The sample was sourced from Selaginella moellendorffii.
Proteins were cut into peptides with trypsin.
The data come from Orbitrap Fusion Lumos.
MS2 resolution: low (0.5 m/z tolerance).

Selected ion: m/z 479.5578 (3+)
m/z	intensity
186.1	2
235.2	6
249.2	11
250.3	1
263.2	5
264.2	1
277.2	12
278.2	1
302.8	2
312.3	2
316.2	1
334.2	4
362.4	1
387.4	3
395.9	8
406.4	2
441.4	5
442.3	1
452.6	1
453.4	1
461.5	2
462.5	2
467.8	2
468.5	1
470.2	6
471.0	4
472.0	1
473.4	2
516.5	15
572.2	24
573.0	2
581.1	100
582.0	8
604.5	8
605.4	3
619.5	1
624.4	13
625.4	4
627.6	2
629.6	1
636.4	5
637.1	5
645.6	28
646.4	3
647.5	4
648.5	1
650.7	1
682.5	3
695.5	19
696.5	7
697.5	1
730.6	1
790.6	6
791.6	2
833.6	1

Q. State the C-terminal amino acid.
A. Arginine (R)

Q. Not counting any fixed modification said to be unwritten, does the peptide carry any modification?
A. Nope.

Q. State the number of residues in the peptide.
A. 11 residues in total.

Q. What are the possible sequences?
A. FEEAGIWYEHR
Certainty: very strong

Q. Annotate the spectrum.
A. [(581.1, "y9^2"), (645.6, "y10^2"), (572.2, "y9-H2O^2"), (516.5, "y8^2"), (277.2, "b2"), (249.2, "a2"), (604.5, "y4"), (395.9, "y5^2"), (790.6, "y5"), (636.4, "y10-H2O^2"), (441.4, "y3"), (647.5, "b6"), (605.4, "y4+i"), (791.6, "y5+i"), (312.3, "y2"), (648.5, "b6+i"), (442.3, "y3+i")]